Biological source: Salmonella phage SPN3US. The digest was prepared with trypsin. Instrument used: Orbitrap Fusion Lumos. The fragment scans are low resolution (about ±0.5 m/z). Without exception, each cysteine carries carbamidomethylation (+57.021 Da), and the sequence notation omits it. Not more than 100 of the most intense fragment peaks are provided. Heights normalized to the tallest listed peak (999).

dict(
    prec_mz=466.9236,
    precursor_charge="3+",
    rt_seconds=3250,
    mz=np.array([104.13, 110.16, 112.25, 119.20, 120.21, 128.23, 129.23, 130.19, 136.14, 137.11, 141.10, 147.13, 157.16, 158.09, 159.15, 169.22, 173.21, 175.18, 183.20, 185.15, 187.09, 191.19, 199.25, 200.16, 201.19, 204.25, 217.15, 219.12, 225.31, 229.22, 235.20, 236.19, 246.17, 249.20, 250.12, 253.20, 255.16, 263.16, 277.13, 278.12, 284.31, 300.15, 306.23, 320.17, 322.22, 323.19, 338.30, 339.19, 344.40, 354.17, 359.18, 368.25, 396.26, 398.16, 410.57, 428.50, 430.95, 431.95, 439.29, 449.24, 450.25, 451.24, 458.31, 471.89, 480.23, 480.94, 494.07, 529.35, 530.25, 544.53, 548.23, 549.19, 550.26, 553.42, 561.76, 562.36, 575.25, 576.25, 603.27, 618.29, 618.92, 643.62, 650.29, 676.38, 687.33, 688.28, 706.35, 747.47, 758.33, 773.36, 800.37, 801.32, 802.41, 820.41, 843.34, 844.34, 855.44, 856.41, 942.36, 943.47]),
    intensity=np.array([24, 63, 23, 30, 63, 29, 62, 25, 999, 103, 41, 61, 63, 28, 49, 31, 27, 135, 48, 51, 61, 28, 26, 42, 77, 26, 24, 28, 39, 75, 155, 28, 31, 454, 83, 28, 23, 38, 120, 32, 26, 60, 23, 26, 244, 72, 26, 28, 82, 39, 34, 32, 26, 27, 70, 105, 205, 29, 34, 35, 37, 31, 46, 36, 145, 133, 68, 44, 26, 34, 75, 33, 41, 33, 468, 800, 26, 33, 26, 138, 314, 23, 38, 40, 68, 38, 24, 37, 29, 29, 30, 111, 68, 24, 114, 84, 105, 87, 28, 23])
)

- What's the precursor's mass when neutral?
  1397.749 Da, obtained as 3 × (m/z − 1.00728).

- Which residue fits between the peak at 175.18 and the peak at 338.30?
  Gap of 163.12 observed, consistent with residue mass 163.06 for tyrosine (Y).

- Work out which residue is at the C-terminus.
  Arginine (R).

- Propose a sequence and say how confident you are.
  {"LDAIMPAHVIYR": "high"}

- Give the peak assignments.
  175.18: y1
338.30: y2
344.40: y5++
855.44: y7
428.50: y7++
229.22: b2
300.15: b3
201.19: a2
104.13: imm(M)
110.16: imm(H)
136.14: imm(Y)

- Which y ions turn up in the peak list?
  y1, y2, y5 and y7.

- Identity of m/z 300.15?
  You are looking at b3 at m/z 300.15, which corresponds to the first 3 residues (LDA), charge 1+.